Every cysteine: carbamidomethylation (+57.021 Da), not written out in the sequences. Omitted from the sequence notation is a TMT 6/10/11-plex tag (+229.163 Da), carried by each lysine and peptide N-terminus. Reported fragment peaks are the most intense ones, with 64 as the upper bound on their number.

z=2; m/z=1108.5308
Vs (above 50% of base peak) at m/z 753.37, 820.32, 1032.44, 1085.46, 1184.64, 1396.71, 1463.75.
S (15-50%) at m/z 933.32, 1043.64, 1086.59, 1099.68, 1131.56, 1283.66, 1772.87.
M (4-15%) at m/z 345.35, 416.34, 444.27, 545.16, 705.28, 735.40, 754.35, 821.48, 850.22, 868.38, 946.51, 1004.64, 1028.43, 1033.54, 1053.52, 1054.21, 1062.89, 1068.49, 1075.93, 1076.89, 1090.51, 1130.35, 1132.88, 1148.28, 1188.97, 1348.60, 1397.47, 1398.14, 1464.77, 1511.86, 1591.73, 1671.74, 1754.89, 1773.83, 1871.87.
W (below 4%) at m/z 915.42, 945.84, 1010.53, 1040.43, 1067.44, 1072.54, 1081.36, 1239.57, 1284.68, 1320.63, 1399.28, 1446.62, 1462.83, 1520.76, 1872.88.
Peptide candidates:
1. DVTCDLVVGCDGAYSTVR | very high, 99%
Modified residues: only the fixed ones | Calculated monoisotopic mass: 2215.0452 Da | Precursor error: +0.8 ppm | Intensity explained: 85% | Bonds covered: 13 of 17 | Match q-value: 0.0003 | Taxon: Mus musculus | Measured neutral mass: 2215.047 Da
Annotated peaks:
345.35  b1
416.34  a2
545.16  b3
705.28  b4
735.40  y7-H2O
753.37  y7
754.35  y7 iso1
820.32  b5
821.48  b5 iso1
868.38  y8
915.42  b6-H2O
933.32  b6
1004.64  a7
1010.53  y9-H2O
1028.43  y9
1032.44  b7
1033.54  b7 iso1
1067.44  y10-H2O
1068.49  y10-NH3
1085.46  y10
1086.59  y10 iso1
1099.68  parent-H2O^2+
1131.56  b8
1184.64  y11
1283.66  y12
1284.68  y12 iso1
1320.63  a10
1348.60  b10
1396.71  y13
1463.75  b11
1464.77  b11 iso1
1511.86  y14
1520.76  b12
1591.73  b13
1671.74  y15
1772.87  y16
1773.83  y16 iso1
1871.87  y17
1872.88  y17 iso1

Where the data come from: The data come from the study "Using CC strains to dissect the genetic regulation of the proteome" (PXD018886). Species: Mus musculus. Sample details: material: liver; strain: Collaborative Cross inbred strains (mixed); mixed: 10 Collaborative Cross mice of both sexes plus pooled reference channel. Digestion protease: trypsin. Fragmentation by CID; spectra measured on Orbitrap Fusion Lumos. Fragments were measured at unit resolution, so match them within 0.5 m/z.